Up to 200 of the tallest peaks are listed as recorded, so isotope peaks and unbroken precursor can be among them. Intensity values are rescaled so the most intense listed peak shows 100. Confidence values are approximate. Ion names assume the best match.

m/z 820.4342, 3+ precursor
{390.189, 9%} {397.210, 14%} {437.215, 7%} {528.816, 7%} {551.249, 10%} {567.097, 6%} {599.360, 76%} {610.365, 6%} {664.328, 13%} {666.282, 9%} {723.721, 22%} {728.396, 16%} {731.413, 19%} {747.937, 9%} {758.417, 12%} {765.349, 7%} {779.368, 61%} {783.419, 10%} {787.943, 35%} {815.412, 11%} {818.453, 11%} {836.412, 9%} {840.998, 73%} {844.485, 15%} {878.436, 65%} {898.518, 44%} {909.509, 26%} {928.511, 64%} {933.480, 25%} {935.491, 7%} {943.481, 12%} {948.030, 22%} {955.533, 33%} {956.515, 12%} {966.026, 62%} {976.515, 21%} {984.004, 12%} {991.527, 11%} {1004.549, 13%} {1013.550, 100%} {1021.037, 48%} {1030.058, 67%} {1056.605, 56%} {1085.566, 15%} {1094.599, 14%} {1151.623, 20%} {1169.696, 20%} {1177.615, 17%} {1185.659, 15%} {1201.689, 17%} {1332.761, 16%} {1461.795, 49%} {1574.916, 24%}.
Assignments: 728.40 [y6]; 787.94 [y13++]; 844.49 [y14++]; 928.51 [y8]; 966.03 [y16++]; 1030.06 [y17++]; 1056.61 [y9]; 1085.57 [y18-NH3++]; 1169.70 [y10]; 1177.62 [y20-H2O++]; 1332.76 [y11]; 1461.80 [y12]
Candidate: SANQQNEILEYLKSLEPQNLK
Certainty: 99%
Modifications: none
Mass error: +4.2 ppm
Share of listed intensity explained: 31%
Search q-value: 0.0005
Stretches of unproven order: S1-Q4, N6-E7, S14-L15, E16-K21

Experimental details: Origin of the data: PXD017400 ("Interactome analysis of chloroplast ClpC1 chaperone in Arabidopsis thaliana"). Organism: Arabidopsis thaliana. The sample: material: rosette leaf, StrepTactin affinity eluate. The digestion used trypsin. Data were collected on Q Exactive.